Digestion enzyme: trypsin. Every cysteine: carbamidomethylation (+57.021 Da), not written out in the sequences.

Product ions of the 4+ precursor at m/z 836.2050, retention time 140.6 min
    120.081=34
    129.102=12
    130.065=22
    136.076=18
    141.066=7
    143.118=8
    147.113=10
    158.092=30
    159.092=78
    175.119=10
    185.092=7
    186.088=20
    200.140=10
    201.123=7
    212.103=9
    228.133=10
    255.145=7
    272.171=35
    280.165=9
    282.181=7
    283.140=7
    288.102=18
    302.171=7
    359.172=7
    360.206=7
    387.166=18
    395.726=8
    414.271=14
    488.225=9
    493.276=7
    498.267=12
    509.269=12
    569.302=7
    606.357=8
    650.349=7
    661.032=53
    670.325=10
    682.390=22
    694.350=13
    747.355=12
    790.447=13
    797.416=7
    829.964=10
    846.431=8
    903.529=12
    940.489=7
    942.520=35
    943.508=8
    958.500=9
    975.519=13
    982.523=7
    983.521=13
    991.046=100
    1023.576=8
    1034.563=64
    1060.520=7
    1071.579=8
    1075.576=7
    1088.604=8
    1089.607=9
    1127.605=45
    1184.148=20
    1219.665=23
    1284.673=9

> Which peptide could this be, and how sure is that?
{"NAPSLPNPLALWSPPQGPPRLDLLDLAPEPR": "high"}

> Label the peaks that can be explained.
158.092 (a2), 159.092 (immonium W), 175.119 (y1), 185.092 (internal-PS), 186.088 (b2), 201.123 (internal-SL), 212.103 (internal-PN), 255.145 (a3), 272.171 (y2), 282.181 (internal-PLA), 283.140 (b3), 493.276 (internal-PNPLA), 498.267 (y4), 509.269 (internal-PSLPN), 569.302 (y5), 606.357 (internal-PNPLAL), 661.032 (y18^3), 682.390 (y6), 694.350 (b7), 797.416 (y7), 829.964 (y15^2), 942.520 (y17^2), 958.500 (b10-17), 975.519 (b10), 982.523 (y18-17^2), 991.046 (y18^2), 1023.576 (y9), 1034.563 (y19^2), 1071.579 (b11-17), 1088.604 (b11), 1089.607 (b11 13C), 1127.605 (y20^2), 1184.148 (y21^2), 1219.665 (y22^2)

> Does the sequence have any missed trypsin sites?
Total missed: 1 (after R20).

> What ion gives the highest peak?
The peak at m/z 991.046 comes from y18^2, that is, the last 18 residues (PPQGPPRLDLLDLAPEPR), charge 2+.

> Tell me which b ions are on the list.
b2, b3, b7, b10 and b11.

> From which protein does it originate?
Beta-1,4 N-acetylgalactosaminyltransferase 1 (B4galnt1, Q09200), residues 29 to 59.